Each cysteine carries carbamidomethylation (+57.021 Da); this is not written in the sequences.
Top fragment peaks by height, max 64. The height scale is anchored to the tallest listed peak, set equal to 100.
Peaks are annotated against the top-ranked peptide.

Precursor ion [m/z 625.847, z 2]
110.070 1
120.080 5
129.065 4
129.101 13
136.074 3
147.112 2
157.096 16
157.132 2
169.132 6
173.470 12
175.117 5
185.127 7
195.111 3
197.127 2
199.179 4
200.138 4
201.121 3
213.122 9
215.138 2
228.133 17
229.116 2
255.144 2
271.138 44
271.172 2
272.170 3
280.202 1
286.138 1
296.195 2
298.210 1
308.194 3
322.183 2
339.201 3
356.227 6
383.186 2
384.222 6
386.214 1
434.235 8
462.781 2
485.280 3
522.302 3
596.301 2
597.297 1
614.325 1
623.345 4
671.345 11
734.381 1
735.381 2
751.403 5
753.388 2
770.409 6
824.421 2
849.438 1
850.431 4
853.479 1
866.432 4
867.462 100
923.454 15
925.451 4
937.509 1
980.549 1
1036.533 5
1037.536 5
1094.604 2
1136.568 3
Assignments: 175.117 = y1, 272.170 = y2, 386.214 = y3, 485.280 = y4, 614.325 = y5, 671.345 = y6, 770.409 = y7, 867.462 = y8, 434.235 = y8^2+, 980.549 = y9, 1094.604 = y10, 157.096 = b1, 271.138 = b2, 384.222 = b3, 255.144 = y2-17, 597.297 = y5-17, 753.388 = y7-17, 850.431 = y8-17, 129.101 = a1, 356.227 = a3, 169.132 = int PV-28, 197.127 = int PV, 200.138 = int NI-28, 201.121 = int EV-28, 228.133 = int NI, 229.116 = int EV, 286.138 = int VGE, 596.301 = int PVGEVN
Proposed sequence: [Carbamyl]-LNIPVGEVNPR
Probability correct: 90%
Alternative assignments: none
Molecular formula: C54H91N17O17
Bonds covered: 10 of 10

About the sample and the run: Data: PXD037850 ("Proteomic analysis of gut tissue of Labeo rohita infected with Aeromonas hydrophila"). Taxonomy: Labeo rohita. Sample conditions: material: intestine tissue; treatment: vehicle (PBS injection); time: 48 hours post infection. The peptides result from digestion with trypsin. The instrument was Orbitrap Fusion, and the fragmentation method was HCD.